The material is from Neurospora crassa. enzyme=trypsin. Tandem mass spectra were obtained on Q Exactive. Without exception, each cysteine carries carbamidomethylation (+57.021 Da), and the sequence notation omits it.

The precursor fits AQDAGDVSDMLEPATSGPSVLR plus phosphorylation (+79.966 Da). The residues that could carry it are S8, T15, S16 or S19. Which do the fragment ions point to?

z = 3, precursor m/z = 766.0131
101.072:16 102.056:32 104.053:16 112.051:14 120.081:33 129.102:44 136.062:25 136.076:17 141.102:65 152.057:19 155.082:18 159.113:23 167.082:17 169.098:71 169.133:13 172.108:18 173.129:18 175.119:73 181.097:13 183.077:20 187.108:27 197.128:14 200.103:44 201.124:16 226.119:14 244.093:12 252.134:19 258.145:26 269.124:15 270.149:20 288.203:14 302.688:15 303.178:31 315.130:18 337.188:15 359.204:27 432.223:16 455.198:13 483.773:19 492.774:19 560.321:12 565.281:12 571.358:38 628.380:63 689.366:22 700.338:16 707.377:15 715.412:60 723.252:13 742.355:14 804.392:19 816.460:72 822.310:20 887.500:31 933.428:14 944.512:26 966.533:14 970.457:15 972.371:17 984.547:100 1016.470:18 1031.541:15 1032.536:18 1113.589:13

When tested against y8 at 816.460, y9 at 887.500 and y10 at 984.547, the placement at S8 holds and the placement at T15 does not. Placement on S8 fits y7 at 715.412, y8 at 816.460 and y10 at 984.547; placement on S16 does not. A fit to y6 at 628.380, y8 at 816.460 and y10 at 984.547 is obtained with S8 and not with S19. S8 is the site: AQDAGDVS(ph)DMLEPATSGPSVLR.

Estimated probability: 0.99
Peak labels: {"immonium Q": 101.072, "immonium E": 102.056, "immonium M": 104.053, "PA-CO internal": 141.102, "GP internal": 155.082, "SV-CO internal": 159.113, "PA internal": 169.098, "a2": 172.108, "y1": 175.119, "b2-NH3": 183.077, "SV internal": 187.108, "b2": 200.103, "QD internal": 244.093, "y2": 288.203, "b3": 315.130, "y10-H2O++": 483.773, "y10++": 492.774, "y5": 571.358, "y6": 628.380, "y7": 715.412, "y8": 816.460, "y9": 887.500, "y10-H2O": 966.533, "b10-H3PO4": 972.371, "y10": 984.547, "y11": 1113.589}